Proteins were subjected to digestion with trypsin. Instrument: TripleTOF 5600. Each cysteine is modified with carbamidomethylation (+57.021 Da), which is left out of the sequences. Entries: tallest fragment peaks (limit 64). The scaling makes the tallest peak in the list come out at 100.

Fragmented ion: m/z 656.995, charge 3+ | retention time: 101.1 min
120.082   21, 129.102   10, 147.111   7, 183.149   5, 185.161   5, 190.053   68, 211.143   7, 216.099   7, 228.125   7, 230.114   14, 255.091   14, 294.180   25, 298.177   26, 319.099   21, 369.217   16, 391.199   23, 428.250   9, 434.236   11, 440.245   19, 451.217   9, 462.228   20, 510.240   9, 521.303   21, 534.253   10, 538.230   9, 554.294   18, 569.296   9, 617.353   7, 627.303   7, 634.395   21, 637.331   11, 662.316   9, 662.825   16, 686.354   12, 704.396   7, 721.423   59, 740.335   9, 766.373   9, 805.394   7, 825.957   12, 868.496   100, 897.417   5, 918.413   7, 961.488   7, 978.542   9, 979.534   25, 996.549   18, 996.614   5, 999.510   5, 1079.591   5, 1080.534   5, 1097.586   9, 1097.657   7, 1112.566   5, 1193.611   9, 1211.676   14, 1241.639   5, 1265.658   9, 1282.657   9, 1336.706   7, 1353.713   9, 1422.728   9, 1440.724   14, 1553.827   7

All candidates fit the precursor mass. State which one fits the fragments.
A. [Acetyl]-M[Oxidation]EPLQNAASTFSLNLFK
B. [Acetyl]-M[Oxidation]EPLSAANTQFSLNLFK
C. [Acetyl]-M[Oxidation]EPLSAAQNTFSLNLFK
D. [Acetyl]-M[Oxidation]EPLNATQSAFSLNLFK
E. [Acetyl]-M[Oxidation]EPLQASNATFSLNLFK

The answer is [Acetyl]-M[Oxidation]EPLSAANTQFSLNLFK, option B.

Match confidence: very strong
Fragment ions:
immonium F 120.082
y1-H2O 129.102
y1 147.111
int(PL-CO) 183.149
b1 190.053
int(PL) 211.143
int(NT) 216.099
int(TQ) 230.114
y2 294.180
int(PLS) 298.177
b2 319.099
int(SLNL) 428.250
y4 521.303
int(PLSAAN) 554.294
y5 634.395
y6-NH3 704.396
y6 721.423
b7-H2O 740.335
y15 2+ 825.957
y7 868.496
y8-H2O 978.542
y8-NH3 979.534
y8 996.549
y9-H2O 1079.591
y9 1097.586
y10-H2O 1193.611
y11-NH3 1265.658
y11 1282.657
y12-NH3 1336.706
y12 1353.713
y13-H2O 1422.728
y13 1440.724
y14 1553.827